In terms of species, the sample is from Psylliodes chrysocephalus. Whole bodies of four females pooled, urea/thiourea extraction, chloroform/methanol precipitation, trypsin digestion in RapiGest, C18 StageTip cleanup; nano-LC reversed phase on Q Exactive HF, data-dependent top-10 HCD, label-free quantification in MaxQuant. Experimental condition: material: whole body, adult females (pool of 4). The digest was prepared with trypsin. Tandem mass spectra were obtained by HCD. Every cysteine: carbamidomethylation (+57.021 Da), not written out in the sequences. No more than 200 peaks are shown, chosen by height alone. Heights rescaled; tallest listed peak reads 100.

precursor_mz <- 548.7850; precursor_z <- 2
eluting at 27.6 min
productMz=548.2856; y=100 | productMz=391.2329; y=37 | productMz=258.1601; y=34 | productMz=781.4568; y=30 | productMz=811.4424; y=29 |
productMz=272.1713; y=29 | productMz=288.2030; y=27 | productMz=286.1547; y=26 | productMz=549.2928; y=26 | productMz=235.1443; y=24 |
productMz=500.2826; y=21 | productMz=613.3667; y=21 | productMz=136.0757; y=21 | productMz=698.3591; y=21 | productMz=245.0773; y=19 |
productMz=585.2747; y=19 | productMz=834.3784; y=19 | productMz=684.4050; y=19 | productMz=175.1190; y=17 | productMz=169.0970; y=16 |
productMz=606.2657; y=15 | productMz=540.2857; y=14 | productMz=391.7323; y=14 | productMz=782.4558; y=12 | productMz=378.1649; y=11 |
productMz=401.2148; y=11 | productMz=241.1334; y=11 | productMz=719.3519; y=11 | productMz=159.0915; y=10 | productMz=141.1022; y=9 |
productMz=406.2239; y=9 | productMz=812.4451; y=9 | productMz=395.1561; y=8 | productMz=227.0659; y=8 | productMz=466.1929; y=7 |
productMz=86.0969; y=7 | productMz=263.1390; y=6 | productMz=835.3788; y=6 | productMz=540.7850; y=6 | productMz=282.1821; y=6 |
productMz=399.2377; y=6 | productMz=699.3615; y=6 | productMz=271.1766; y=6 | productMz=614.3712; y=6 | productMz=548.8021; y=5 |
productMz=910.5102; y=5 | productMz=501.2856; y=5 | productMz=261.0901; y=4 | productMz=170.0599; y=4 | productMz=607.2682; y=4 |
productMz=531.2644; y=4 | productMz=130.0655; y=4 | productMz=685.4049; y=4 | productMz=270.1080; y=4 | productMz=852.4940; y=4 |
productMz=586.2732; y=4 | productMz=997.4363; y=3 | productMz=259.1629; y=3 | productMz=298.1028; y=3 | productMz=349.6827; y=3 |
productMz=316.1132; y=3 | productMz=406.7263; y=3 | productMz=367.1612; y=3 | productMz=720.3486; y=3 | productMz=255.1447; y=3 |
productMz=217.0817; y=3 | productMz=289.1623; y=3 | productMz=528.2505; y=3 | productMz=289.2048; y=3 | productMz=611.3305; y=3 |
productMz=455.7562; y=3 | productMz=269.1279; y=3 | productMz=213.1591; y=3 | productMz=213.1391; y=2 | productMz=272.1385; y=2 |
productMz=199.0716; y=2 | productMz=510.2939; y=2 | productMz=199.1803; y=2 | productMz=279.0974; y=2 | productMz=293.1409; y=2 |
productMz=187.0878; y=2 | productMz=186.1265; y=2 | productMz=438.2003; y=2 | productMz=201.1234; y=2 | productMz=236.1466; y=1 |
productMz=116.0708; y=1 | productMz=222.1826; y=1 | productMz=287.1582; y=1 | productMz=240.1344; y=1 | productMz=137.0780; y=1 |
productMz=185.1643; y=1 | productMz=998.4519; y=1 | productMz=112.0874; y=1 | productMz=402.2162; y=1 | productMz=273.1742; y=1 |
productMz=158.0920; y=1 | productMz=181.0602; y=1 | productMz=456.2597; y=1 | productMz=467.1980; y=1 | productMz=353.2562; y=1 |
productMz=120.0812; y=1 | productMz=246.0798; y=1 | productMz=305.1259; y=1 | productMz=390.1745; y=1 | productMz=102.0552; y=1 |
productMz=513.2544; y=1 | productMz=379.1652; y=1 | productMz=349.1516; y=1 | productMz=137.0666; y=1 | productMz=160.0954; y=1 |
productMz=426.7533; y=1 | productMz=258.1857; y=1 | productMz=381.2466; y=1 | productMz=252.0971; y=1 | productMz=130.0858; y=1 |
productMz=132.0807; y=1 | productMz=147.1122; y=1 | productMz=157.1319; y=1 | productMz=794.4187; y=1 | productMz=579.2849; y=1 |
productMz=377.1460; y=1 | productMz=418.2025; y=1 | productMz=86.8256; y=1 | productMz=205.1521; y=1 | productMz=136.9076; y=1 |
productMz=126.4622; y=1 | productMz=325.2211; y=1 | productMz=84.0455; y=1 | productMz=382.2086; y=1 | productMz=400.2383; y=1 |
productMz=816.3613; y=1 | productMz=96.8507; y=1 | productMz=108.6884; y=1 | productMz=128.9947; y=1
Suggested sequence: EDAPALVEPR, 0.99
Theoretical neutral mass: 1095.5560 Da
Mass error: -0.5 ppm
Matched intensity: 33%
Bond coverage: 8 of 9
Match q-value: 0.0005
Organism: Psylliodes chrysocephalus
Observed mass: 1095.555 Da
Order not fixed by the main ion series: E1-D2
Fragment assignments: 391.2329 (y7++) | 781.4568 (y7) | 272.1713 (y2) | 500.2826 (y4) | 613.3667 (y5) | 245.0773 (b2) | 684.4050 (y6) | 175.1190 (y1) | 391.7323 (y7++ isotope) | 782.4558 (y7 isotope) | 401.2148 (y3) | 395.1561 (b4-H2O) | 227.0659 (b2-H2O) | 466.1929 (b5-H2O) | 86.0969 (immonium L/I) | 282.1821 (internal PAL) | 614.3712 (y5 isotope) | 501.2856 (y4 isotope) | 685.4049 (y6 isotope) | 852.4940 (y8) | 298.1028 (b3-H2O) | 316.1132 (b3) | 255.1447 (y2-NH3) | 217.0817 (a2) | 510.2939 (internal PALVE) | 240.1344 (internal APA) | 112.0874 (immonium R-NH3) | 402.2162 (y3 isotope) | 273.1742 (y2 isotope) | 158.0920 (y1-NH3) | 467.1980 (b5-H2O isotope) | 246.0798 (b2 isotope) | 102.0552 (a1) | 426.7533 (y8++) | 381.2466 (internal PALV) | 84.0455 (immonium E-H2O)